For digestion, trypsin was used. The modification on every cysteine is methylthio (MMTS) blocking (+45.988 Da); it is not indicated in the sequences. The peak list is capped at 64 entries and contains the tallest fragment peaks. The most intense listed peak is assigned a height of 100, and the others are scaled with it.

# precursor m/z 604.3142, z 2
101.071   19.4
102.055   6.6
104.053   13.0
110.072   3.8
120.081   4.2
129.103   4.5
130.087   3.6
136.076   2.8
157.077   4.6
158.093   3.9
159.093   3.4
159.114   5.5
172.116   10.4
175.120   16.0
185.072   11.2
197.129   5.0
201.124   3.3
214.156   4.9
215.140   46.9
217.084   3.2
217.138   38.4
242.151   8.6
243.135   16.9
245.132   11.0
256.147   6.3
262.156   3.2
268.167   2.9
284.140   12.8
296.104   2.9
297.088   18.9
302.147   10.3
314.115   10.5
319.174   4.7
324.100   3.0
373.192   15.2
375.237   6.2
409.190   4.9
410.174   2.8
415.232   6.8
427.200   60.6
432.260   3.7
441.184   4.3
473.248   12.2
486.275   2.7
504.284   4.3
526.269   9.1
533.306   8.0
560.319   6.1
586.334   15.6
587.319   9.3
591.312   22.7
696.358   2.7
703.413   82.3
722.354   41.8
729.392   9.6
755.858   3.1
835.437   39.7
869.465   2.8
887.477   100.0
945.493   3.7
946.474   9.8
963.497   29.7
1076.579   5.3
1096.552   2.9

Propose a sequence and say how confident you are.
MLQLMSETVR
How sure: 99%

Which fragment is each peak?
101.071 -> immonium Q, 102.055 -> immonium E, 104.053 -> immonium M, 158.093 -> y1-NH3, 175.120 -> y1, 217.138 -> a2, 245.132 -> b2, 373.192 -> b3, 375.237 -> y3, 473.248 -> y8-H2O++, 486.275 -> b4, 504.284 -> y4, 591.312 -> y5, 722.354 -> y6, 835.437 -> y7, 945.493 -> y8-H2O, 946.474 -> y8-NH3, 963.497 -> y8, 1076.579 -> y9

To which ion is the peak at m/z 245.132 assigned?
The ion observed at m/z 245.132 is b2. It represents the first 2 residues (ML), charge 1+.

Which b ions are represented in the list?
b2, b3 and b4.